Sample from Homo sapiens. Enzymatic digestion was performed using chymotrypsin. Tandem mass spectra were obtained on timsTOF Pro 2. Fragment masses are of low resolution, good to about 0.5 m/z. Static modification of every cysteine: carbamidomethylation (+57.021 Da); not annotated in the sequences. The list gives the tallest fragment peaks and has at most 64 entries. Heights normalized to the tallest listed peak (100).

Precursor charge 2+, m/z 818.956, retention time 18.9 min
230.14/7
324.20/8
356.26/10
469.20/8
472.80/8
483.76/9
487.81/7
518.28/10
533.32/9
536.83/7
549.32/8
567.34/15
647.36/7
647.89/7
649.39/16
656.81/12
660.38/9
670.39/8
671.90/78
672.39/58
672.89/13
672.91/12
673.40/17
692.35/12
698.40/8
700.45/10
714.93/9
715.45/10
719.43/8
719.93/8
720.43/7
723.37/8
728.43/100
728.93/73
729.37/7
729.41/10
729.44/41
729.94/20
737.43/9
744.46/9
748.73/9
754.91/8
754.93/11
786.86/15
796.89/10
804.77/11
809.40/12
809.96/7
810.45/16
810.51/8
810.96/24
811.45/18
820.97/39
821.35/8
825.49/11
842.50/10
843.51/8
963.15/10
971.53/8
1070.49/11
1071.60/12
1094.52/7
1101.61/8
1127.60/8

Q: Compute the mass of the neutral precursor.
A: Computed: 1635.897 Da. Method: (m/z − 1.00728) × 2.

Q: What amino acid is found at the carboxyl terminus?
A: Tyrosine, symbol Y.

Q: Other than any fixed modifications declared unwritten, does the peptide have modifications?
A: No, none.

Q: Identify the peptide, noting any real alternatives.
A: {"KNICKVVEVGSKIY": "99%"}

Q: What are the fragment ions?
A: 356.26 = b3, 549.32 = y5-H2O, 567.34 = y5, 649.39 = y6-NH3, 671.90 = b12 2+, 715.45 = a6, 728.43 = b13 2+, 754.93 = y13 2+, 809.96 = precursor-H2O 2+, 825.49 = b7-NH3, 842.50 = b7, 971.53 = b8, 1070.49 = b9, 1127.60 = b10

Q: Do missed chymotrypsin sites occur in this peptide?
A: No site was missed.